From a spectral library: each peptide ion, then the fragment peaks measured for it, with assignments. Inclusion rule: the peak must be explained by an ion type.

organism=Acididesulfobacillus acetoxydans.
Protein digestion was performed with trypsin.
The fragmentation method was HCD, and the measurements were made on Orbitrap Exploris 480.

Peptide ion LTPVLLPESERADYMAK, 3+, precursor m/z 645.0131
104.053	2	immonium M
129.103	12	y(1)-H2O
130.087	4	y(1)-NH3
147.113	11	y(1)
187.145	23	a(2)
197.130	43	b(2)-H2O
199.182	7	LL-CO internal
213.161	5	VL internal
215.140	18	b(2)
218.151	9	y(2)
227.177	3	LL internal
310.214	39	PVL internal
349.191	2	y(3)
423.298	10	PVLL internal
512.256	11	y(4)
535.751	3	y(9)^2+
573.634	38	y(15)^3+
607.319	2	y(16)^3+
639.003	4	precursor-H2O^3+
639.800	2	y(11)-H2O^2+
640.293	2	y(11)-NH3^2+
648.801	100	y(11)^2+
705.344	40	y(12)^2+
761.887	94	y(13)^2+
811.421	27	y(14)^2+
859.949	28	y(15)^2+
1070.509	3	y(9)
1296.596	40	y(11)
1409.671	3	y(12)
Certainty: almost certain, 99%